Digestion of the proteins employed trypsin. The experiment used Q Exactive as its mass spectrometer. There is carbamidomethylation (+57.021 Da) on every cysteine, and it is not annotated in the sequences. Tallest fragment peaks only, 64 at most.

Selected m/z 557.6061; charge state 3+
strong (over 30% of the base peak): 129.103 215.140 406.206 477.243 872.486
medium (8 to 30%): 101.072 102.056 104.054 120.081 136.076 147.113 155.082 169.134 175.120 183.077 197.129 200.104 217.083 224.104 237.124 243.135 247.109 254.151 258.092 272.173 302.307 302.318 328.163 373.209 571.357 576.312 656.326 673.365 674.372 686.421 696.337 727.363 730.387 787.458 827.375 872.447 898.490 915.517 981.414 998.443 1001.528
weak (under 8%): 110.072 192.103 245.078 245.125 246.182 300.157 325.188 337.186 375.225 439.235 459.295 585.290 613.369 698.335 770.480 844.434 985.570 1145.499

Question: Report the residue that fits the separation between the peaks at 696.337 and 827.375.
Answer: Gap of 131.038 observed, consistent with residue mass 131.040 for methionine (M).

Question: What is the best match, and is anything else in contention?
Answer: KFYEQMNGPVAGSSR (99%)

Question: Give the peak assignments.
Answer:
101.072	Q immonium
102.056	E immonium
104.054	M immonium
120.081	F immonium
136.076	Y immonium
175.120	y1
245.125	y2-NH3
254.151	internal-GPV
325.188	internal-GPVA
337.186	y7++
406.206	y4
439.235	b3
477.243	y5
576.312	y6
673.365	y7
696.337	b5
730.387	y8
827.375	b6
844.434	y9
981.414	b8-NH3
998.443	b8

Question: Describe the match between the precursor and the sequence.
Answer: By calculation the m/z is 557.6034, which means an error of +4.9 ppm.

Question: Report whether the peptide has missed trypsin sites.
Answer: No cut occurred after K1, so the count is 1.